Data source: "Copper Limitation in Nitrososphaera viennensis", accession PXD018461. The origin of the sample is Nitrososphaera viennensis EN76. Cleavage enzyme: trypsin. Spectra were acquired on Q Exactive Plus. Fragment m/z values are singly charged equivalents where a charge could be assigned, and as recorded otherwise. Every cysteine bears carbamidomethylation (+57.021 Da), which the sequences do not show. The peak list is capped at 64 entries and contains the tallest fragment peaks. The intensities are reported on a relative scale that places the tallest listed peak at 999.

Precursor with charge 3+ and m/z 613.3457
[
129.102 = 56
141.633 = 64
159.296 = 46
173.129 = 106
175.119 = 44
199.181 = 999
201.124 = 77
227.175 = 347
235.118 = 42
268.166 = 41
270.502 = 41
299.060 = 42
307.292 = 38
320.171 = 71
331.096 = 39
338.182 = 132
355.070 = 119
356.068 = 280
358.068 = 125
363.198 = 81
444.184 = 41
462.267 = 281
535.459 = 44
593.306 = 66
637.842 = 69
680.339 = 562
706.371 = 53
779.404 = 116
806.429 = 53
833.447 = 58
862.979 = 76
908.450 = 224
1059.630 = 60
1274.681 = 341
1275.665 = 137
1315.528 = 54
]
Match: LLVTHPK(+42.01)VEVSMVTSR - 0.85
Mods: acetylation on K7
Elemental formula: C81H140N22O24S
Precursor error: +1.1 ppm
Bonds covered: 11 of 15
Ion assignments: 173.129: VT-CO internal, 175.119: y1, 199.181: a2, 201.124: VT internal, 227.175: b2, 235.118: HP internal, 268.166: PK(+42.01) internal, 320.171: VTH-H2O internal, 338.182: VTH internal, 363.198: y3, 462.267: y4, 593.306: y5, 637.842: y11²⁺, 680.339: y6, 706.371: y12²⁺, 779.404: y7, 806.429: y14²⁺, 862.979: y15²⁺, 908.450: y8, 1274.681: y11